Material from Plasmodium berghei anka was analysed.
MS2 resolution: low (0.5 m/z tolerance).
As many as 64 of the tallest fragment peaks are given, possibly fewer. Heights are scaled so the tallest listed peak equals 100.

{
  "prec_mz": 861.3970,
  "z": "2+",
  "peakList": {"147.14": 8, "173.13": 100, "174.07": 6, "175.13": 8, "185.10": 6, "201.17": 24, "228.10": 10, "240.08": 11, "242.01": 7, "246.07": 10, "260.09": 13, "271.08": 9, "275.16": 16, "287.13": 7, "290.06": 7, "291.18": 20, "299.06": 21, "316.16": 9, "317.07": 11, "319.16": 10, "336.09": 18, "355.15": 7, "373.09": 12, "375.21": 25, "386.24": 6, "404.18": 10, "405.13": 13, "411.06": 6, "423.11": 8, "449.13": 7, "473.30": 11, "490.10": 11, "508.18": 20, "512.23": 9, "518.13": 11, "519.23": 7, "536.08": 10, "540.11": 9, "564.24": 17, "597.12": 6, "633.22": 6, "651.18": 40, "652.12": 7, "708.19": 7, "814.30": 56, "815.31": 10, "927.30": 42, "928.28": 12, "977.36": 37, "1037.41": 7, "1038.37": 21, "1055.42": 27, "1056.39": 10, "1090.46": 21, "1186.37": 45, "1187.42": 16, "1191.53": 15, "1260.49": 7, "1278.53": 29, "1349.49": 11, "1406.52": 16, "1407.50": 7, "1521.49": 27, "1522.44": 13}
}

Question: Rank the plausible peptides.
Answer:
1) SIDGYMQLYSC(+57.02)EKK, 99%

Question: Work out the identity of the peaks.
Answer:
* 173.13 = a2
* 814.30 = y6
* 1186.37 = y9
* 927.30 = y7
* 651.18 = y5
* 1055.42 = y8
* 1521.49 = y12
* 201.17 = b2
* 1038.37 = y8-17
* 508.18 = a5
* 564.24 = y4
* 1406.52 = y11
* 1187.42 = y9+i
* 275.16 = y2
* 1522.44 = y12+i
* 928.28 = y7+i
* 373.09 = b4
* 518.13 = b5-18
* 1349.49 = y10
* 1056.39 = y8+i
* 536.08 = b5
* 815.31 = y6+i
* 404.18 = y3
* 316.16 = b3
* 147.14 = y1
* 1037.41 = y8-18
* 355.15 = b4-18
* 1407.50 = y11+i
* 652.12 = y5+i
* 633.22 = y5-18
* 386.24 = y3-18

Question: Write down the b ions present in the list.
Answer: b2, b3, b4 and b5.